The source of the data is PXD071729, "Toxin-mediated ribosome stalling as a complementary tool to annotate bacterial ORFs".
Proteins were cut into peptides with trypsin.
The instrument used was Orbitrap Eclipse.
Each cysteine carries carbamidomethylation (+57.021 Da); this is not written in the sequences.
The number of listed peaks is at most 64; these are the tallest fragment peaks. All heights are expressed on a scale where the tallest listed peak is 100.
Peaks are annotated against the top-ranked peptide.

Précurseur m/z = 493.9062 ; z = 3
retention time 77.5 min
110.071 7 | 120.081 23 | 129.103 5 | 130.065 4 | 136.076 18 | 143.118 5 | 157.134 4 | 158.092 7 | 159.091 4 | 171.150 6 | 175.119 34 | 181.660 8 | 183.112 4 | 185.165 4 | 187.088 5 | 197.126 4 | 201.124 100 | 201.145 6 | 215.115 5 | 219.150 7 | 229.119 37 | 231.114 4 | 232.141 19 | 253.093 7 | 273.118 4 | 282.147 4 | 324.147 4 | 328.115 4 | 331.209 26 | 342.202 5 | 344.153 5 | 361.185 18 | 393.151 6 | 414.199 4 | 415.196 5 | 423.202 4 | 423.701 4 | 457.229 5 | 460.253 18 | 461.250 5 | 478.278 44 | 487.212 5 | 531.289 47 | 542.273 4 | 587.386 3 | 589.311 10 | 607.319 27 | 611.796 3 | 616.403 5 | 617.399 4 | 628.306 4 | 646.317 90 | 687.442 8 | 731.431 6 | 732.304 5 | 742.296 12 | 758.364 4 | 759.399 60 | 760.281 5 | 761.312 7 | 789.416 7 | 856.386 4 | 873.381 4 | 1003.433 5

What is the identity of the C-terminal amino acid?
R, arginine.

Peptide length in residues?
Number of residues: 12.

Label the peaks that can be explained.
175.119 is y1 +R; 232.141 is y2 +G; 331.209 is y3 +V; 478.278 is y4 +F; 607.319 is y5 +E; 487.212 is b3 +YWH; 158.092 is y1-NH3; 215.115 is y2-NH3; 461.250 is y4-NH3; 589.311 is y5-H2O; 742.296 is b6-H2O; 110.071 is immonium H; 120.081 is immonium F; 136.076 is immonium Y; 159.091 is immonium W

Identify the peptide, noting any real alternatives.
YWHDGTLEFVGR
Probability correct: 99%
Probably co-isolated: DLLDAVADR (2+), giving 229.119 is b2; 342.202 is b3; 361.185 is y3; 457.229 is b4; 460.253 is y4; 531.289 is y5; 646.317 is y6; 759.399 is y7